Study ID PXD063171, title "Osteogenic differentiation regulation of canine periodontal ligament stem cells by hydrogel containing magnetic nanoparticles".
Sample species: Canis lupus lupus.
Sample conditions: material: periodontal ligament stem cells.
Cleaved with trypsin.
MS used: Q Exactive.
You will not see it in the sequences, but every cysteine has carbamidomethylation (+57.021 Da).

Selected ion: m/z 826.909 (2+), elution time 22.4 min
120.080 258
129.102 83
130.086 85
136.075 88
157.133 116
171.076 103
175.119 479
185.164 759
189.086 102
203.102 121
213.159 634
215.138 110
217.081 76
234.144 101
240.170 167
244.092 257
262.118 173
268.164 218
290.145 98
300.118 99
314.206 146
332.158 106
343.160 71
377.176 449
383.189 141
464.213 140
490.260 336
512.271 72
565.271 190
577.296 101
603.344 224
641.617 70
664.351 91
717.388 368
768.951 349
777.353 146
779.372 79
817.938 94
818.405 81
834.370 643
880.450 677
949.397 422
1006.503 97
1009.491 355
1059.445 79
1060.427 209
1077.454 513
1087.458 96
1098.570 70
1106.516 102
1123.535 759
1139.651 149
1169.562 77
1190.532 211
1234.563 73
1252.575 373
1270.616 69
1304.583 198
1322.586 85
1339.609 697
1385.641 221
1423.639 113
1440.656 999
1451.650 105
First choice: VLTSENEYNLLSDR
Certainty: 0.99
Chemical formula: C70H113N19O27 | Explained intensity: 58% | Cleavages seen: 12 of 13 | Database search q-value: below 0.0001 | Residues the ladder does not order: V1-L2
Fragment annotation: 136.08 -> imm. Y | 171.08 -> TS-H2O internal | 175.12 -> y1 | 185.16 -> a2 | 189.09 -> TS internal | 213.16 -> b2 | 215.14 -> LT internal | 217.08 -> SE internal | 244.09 -> EN internal | 290.15 -> y2 | 314.21 -> b3 | 377.18 -> y3 | 490.26 -> y4 | 512.27 -> b5-H2O | 603.34 -> y5 | 717.39 -> y6 | 880.45 -> y7 | 1009.49 -> y8 | 1106.52 -> y9-NH3 | 1123.54 -> y9 | 1234.56 -> y10-H2O | 1252.58 -> y10 | 1322.59 -> y11-NH3 | 1339.61 -> y11 | 1423.64 -> y12-NH3 | 1440.66 -> y12